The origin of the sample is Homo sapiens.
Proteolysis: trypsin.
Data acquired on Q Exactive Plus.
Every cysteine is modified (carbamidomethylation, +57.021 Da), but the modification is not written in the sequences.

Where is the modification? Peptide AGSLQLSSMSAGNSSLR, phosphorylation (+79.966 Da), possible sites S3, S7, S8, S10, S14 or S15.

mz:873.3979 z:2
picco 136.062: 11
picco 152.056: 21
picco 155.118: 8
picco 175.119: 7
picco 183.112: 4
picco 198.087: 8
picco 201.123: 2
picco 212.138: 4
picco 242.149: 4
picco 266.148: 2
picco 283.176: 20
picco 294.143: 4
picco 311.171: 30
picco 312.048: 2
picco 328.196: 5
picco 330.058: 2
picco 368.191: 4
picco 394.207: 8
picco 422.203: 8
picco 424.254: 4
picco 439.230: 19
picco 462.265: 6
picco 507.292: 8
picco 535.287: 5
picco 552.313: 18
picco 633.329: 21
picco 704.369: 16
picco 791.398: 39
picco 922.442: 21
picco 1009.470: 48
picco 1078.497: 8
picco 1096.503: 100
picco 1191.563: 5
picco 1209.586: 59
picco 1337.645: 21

The fragment evidence, y11 at 1096.503, y12 at 1209.586 and y13 at 1337.645, agrees with S3 but not with S7. For y10 at 1009.470, y11 at 1096.503 and y12 at 1209.586, S3 gives a match and placement on S8 gives none. The fragment evidence, y10 at 1009.470, y11 at 1096.503 and y12 at 1209.586, agrees with S3 but not with S10. The position is S3, as in AGS[Phospho]LQLSSMSAGNSSLR.

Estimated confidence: high
Assigned peaks: y1 at 175.12, internal LS-18 at 183.11, b3-98 at 198.09, internal LS at 201.12, internal LQ at 242.15, b4-98 at 311.17, b5-98 at 439.23, y4 at 462.27, b6-98 at 552.31, y6 at 633.33, y7 at 704.37, y8 at 791.40, y9 at 922.44, y10 at 1009.47, y11-18 at 1078.50, y11 at 1096.50, y12 at 1209.59, y13 at 1337.65